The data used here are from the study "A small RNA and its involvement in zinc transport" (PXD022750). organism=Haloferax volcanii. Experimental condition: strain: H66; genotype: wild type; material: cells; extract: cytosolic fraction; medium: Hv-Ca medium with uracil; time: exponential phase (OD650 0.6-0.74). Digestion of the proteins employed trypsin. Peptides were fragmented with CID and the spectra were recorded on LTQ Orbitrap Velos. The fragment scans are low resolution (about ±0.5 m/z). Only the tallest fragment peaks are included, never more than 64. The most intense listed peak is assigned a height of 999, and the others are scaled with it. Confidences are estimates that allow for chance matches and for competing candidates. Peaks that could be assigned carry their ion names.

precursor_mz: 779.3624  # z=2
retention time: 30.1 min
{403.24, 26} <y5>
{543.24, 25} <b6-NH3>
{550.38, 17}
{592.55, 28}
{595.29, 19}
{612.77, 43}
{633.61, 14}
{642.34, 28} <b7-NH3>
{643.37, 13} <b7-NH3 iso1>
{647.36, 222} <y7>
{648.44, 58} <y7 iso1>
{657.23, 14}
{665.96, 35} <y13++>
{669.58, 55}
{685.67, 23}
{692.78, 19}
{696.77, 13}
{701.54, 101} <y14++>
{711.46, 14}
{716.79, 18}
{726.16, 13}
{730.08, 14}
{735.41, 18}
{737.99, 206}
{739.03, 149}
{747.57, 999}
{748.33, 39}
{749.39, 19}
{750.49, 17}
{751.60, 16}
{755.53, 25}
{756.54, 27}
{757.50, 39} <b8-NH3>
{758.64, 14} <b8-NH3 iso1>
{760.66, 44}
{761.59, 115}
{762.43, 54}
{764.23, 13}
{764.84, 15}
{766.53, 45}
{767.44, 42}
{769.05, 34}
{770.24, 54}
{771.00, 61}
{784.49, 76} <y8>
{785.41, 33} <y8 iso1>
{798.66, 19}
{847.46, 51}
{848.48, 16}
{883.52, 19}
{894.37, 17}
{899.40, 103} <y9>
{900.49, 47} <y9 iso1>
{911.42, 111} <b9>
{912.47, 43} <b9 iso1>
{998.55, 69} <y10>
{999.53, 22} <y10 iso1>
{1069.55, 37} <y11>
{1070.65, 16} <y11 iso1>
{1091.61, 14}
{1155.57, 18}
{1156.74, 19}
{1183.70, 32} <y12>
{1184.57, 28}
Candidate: GVAM[Oxidation]NAVDHPFGGGGR (confidence 0.99)
Modified residues: oxidation on M4; Chemical formula: C65H100N22O21S; Theoretical neutral mass: 1556.7154 Da; Matched intensity: 32%; From protein: Large ribosomal subunit protein uL2 (rpl2, A0A558GB24)